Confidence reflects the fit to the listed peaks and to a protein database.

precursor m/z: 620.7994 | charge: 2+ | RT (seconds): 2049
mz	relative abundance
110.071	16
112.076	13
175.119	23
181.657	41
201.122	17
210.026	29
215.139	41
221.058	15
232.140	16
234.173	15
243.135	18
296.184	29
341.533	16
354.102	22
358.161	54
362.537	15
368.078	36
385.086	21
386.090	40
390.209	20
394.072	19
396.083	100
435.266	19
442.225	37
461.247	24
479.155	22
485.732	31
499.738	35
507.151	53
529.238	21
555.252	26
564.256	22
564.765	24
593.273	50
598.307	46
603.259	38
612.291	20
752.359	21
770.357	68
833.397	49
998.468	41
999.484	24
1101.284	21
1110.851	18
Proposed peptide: LEDIGDHATGGR (0.99)
Modifications: none
Theoretical neutral mass: 1239.5844 Da
Share of listed intensity explained: 38%
Residues the ladder does not order: G5-D6, T9-G10
Assigned peaks: 175.119 [y1], 232.140 [y2], 390.209 [y4], 461.247 [y5], 598.307 [y6], 770.357 [y8], 442.225 [y9++], 998.468 [y10], 499.738 [y10++], 564.256 [y11++], 243.135 [b2], 358.161 [b3], 555.252 [y11-H2O++], 215.139 [a2], 612.291 [precursor-NH3++], 110.071 [immonium H]

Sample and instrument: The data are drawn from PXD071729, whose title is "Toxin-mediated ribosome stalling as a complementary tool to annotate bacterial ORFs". Sample origin: Mycobacterium tuberculosis H37Rv. The proteins underwent trypsin digestion. Instrument for these spectra: Orbitrap Eclipse.